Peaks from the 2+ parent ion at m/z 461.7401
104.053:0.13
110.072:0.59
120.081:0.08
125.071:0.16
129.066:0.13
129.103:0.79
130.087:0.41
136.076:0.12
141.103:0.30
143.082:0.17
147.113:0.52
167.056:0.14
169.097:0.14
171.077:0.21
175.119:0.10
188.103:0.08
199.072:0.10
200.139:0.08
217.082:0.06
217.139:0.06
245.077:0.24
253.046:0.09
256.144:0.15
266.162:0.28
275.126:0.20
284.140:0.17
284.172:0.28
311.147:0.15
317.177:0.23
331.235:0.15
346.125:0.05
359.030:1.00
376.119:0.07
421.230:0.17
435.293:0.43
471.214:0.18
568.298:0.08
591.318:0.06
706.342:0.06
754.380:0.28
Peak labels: 110.072 -> Imm-H, 120.081 -> Imm-F, 129.103 -> y1-H2O, 130.087 -> y1-NH3, 141.103 -> a2, 147.113 -> y1, 169.097 -> b2, 266.162 -> y2-H2O, 284.172 -> y2, 311.147 -> b5-H2O^2+, 421.230 -> y3, 471.214 -> int(WFH), 568.298 -> y4, 754.380 -> y5
Shortlist: {"APWFHHK": "99%"}
Modified residues: none
Formula: C46H59N13O8
Measured neutral mass: 921.466 Da
Order taken from the database: A1-P2

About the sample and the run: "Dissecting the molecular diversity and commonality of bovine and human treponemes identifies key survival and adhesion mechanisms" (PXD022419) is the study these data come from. Recorded for this sample: material: cell pellet. Protein cleavage by trypsin. Data acquired on Q Exactive.